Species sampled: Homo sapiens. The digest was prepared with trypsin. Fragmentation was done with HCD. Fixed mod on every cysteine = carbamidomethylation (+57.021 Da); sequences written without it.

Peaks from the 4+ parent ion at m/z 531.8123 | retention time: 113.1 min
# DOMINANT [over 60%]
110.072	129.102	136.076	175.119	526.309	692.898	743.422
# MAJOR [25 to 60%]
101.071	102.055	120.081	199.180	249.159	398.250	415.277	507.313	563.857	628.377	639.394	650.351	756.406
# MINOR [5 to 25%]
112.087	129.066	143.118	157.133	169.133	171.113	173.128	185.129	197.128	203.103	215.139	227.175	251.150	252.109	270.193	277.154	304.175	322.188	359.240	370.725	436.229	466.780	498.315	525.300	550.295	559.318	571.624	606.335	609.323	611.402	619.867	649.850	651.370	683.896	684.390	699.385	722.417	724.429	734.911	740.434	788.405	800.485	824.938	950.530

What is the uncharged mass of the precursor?
Mass (neutral) 2123.220 Da, computed as (m/z − 1.00728) × 4.

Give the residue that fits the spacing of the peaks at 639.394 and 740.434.
The difference is 101.040, which corresponds to threonine (T), residue mass 101.048.

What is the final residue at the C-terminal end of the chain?
Arginine, written R.

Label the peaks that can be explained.
imm(Q) = 101.071 | imm(E) = 102.055 | imm(R-NH3) = 112.087 | internal IG-CO = 143.118 | internal IA-CO = 157.133 | internal IG = 171.113 | y1 = 175.119 | internal IA = 185.129 | internal LT-H2O = 197.128 | internal LT = 215.139 | b2 = 270.193 | y3 = 359.240 | b6(2+) = 370.725 | b3 = 398.250 | a4 = 498.315 | y9(2+) = 507.313 | b4 = 526.309 | y5 = 559.318 | y10(2+) = 563.857 | a5 = 611.402 | y11-NH3(2+) = 619.867 | y11(2+) = 628.377 | b5 = 639.394 | y12-H2O(2+) = 683.896 | y12-NH3(2+) = 684.390 | y12(2+) = 692.898 | y13-NH3(2+) = 734.911 | b6 = 740.434 | y13(2+) = 743.422

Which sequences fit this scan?
1. RIQQLTEEIGRLKAEIAR, probability 99%